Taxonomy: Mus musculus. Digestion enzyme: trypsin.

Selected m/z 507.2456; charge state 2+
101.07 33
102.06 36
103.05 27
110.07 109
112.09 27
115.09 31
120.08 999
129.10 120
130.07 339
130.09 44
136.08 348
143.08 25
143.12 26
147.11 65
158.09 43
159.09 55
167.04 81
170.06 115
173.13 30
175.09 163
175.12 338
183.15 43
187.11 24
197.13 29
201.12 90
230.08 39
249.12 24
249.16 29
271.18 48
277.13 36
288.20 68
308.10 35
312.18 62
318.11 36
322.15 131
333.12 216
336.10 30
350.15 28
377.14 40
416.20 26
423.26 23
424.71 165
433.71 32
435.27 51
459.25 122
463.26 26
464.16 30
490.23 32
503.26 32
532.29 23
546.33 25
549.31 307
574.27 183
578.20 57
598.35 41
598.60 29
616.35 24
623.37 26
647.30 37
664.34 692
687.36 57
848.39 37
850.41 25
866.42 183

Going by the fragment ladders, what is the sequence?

From precursor m/z 507.2456 and charge 2+, the neutral mass comes to 1012.477 Da.

The y-ion series, read from the C-terminus, with a start of 19.018 (water plus a proton):
y1 175.12: +156.10 = R
y2 288.20: +113.08 = L/I
y3 435.27: +147.07 = F
y4 549.31: +114.04 = N
y5 664.34: +115.03 = D
y? 866.42: +202.08 = a gap consistent with A + M, or T + T
Beyond the last y ion, up to the whole peptide (MH+): 147.06 = F

These singly charged ions give only part of the sequence: F[gap 202.08]DNFLR. L stands for leucine or isoleucine, which have the same mass.

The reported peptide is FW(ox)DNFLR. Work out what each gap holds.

Gap 202.08 -> W(ox) (202.074)
Whole peptide: calculated 1012.477 Da, measured 1012.477.

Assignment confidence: probable
Marked peaks:
112.09  imm R-NH3
120.08  imm F
158.09  y1-NH3
159.09  imm W
175.12  y1
230.08  DN internal
271.18  y2-NH3
288.20  y2
318.11  W(ox)D internal
322.15  a2
350.15  b2
377.14  DNF internal
424.71  y6-H2O^2
433.71  y6^2
435.27  y3
490.23  DNFL internal
532.29  y4-NH3
549.31  y4
664.34  y5
866.42  y6